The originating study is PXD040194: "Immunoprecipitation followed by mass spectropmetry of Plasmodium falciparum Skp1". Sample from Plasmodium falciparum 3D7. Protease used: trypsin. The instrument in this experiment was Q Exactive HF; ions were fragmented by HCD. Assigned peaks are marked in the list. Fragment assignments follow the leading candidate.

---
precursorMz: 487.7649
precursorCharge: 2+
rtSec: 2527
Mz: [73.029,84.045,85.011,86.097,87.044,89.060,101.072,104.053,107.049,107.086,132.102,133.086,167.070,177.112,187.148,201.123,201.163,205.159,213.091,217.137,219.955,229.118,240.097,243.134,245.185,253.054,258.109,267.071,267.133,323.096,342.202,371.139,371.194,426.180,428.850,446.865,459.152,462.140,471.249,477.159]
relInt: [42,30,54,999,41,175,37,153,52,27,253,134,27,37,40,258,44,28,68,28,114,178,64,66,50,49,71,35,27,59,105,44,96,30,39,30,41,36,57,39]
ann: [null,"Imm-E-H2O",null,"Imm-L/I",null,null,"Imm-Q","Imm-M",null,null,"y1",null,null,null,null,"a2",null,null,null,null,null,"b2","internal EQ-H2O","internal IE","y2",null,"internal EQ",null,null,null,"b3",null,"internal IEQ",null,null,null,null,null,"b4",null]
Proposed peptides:
1. DLIEQMLI	0.95
Modified residues: none | Calculated monoisotopic mass: 973.5154 Da | Mass error: -0.2 ppm | Intensity explained: 64% | Measured neutral mass: 973.515 Da | Residues the ladder does not order: D1-L2, Q5-M6